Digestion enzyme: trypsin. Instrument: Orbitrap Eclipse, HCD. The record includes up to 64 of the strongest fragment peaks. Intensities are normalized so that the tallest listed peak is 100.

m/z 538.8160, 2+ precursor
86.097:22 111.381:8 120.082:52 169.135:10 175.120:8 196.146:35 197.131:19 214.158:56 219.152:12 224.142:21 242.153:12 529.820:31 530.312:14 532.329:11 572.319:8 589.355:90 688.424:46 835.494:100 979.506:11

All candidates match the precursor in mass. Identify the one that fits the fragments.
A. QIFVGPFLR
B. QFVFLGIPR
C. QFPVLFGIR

A, that is, QIFVGPFLR.

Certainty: very strong
Fragment matches:
* 835.494 = y(7)
* 589.355 = y(5)
* 214.158 = a(2)
* 120.082 = imm(F)
* 688.424 = y(6)
* 529.820 = p-H2O++
* 86.097 = imm(L/I)
* 224.142 = b(2)-H2O
* 530.312 = p-NH3++
* 242.153 = b(2)
* 532.329 = y(4)
* 175.120 = y(1)